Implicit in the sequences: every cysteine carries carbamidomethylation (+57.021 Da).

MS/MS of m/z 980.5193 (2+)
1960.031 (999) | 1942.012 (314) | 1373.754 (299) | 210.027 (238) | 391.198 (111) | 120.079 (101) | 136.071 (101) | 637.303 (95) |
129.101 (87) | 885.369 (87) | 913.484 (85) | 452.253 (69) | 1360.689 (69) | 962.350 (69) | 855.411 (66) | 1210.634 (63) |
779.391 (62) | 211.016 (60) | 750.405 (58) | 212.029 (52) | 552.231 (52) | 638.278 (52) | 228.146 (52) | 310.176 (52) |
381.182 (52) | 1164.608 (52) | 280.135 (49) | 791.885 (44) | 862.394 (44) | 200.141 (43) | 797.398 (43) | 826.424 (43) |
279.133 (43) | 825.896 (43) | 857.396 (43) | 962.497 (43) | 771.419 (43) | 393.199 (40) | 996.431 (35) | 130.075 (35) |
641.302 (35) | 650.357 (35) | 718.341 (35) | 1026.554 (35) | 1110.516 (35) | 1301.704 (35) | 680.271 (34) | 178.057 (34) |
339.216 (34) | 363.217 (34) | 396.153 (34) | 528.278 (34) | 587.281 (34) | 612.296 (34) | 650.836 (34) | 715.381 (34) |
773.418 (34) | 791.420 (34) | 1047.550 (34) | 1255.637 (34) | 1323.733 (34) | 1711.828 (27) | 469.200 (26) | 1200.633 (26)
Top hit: ETNNKPLHLYIGQAAYK, 45%; or ETNNKPIHLYIGQAAYK, 45%
Peak identities (best match): parent = 1960.03 | y12 = 1373.75 | y1-H2O = 129.10 | y8 = 913.48 | y4 = 452.25 | b10 = 1210.63 | b7-H2O = 779.39 | y7 = 750.41 | y2 = 310.18 | y9 = 1026.55 | b5 = 587.28 | b9 = 1047.55

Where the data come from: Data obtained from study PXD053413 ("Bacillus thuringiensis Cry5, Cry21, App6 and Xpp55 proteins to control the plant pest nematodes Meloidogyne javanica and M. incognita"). Biological source: Bacillus thuringiensis. The protease here was trypsin. Data were collected on TripleTOF 6600.